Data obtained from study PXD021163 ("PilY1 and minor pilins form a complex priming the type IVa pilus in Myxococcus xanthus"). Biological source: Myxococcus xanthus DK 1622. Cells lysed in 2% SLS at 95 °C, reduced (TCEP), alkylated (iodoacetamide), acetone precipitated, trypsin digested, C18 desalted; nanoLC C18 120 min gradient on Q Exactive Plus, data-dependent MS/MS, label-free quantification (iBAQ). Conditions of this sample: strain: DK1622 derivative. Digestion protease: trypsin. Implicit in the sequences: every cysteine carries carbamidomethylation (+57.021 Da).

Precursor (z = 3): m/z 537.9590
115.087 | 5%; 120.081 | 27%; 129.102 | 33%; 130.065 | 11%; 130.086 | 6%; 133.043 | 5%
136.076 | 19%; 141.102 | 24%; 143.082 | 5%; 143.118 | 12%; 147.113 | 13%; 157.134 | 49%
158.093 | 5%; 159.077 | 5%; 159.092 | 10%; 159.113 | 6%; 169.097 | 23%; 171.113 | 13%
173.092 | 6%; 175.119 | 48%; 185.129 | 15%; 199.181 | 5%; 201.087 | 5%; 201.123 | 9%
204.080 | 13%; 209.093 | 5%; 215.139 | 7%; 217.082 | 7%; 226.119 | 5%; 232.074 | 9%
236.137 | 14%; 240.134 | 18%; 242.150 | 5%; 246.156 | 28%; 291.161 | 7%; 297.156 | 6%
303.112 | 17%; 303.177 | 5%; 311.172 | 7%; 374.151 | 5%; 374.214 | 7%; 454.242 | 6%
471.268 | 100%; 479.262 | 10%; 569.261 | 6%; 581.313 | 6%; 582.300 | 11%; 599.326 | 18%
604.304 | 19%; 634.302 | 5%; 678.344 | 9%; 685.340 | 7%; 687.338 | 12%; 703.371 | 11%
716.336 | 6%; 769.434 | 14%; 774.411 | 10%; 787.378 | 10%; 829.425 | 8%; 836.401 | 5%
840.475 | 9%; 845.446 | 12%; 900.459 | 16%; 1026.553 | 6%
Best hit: ALGDKTWAGLQPAQR, probability 0.99
Mods: none; Elemental formula: C71H114N22O21; Matched intensity: 50%; Cleavages seen: 11 of 14; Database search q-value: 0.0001; From protein: Organic solvent ABC transporter (MXAN_3745, Q1D5Z6); Protein positions: 59-73; Residues whose order the peaks leave open: A1-L2, D4-T6
Peak identities:
ion	m/z
y1	175.12
y2	303.18
y3	374.21
y4	471.27
y4^2	236.14
y5	599.33
y7	769.43
y8	840.48
y9	1026.55
b2	185.13
b3	242.15
b9	900.46
y1-17	158.09
y4-17	454.24
y5-17	582.30
a2	157.13
int PA-28	141.10
int LG-28	143.12
int PA	169.10
int LG	171.11
int QP	226.12
int QPA	297.16
imm(W)	159.09